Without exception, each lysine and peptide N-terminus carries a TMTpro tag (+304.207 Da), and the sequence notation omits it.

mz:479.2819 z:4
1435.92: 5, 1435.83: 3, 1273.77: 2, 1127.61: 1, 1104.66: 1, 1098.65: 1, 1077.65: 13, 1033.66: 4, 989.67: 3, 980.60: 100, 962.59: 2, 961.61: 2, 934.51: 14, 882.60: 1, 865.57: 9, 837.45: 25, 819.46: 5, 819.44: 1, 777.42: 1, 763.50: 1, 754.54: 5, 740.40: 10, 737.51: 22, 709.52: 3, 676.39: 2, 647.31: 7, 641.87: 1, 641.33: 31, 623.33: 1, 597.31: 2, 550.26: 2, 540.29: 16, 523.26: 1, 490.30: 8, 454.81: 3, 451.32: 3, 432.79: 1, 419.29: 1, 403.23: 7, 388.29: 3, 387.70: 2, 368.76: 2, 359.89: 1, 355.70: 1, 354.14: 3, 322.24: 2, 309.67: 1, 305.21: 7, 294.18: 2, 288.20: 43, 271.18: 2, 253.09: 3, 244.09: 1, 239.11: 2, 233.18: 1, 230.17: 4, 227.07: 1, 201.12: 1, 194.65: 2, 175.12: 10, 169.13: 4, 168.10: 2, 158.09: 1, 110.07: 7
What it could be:
1. KQDPPVTHDLR, 0.99
PTMs: only the fixed ones
Chemical formula: C72[13C]14H142N20[15N]4O24
Calculated monoisotopic mass: 1913.0980 Da
Matched intensity: 81%
Cleavages seen: 10 of 10
Taxon: Mus musculus
Observed mass: 1913.098 Da
Order taken from the database: none
Peak assignments: immonium H at 110.07; y1-NH3 at 158.09; y1 at 175.12; internal-VT at 201.12; internal-TH at 239.11; internal-QD at 244.09; internal-HD at 253.09; y2-NH3 at 271.18; y2 at 288.20; internal-PPV at 294.18; tag ion at 305.21; internal-THD at 354.14; y3 at 403.23; y4-NH3 at 523.26; y4 at 540.29; internal-PVTHD at 550.26; y5-H2O at 623.33; y5 at 641.33; internal-PPVTHD at 647.31; a1 at 709.52; b1 at 737.51; y6 at 740.40; y7-H2O at 819.44; y7 at 837.45; b2 at 865.57; y8 at 934.51; b3-H2O at 962.59; b3 at 980.60; b4 at 1077.65; b6 at 1273.77

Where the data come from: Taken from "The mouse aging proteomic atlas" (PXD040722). The sample material stems from Mus musculus. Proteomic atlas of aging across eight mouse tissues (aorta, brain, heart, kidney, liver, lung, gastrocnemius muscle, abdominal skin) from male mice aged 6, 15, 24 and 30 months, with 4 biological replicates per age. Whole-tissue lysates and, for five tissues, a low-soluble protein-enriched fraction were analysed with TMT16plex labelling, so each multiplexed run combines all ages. Protease: trypsin. Spectrometer: Orbitrap Fusion Lumos.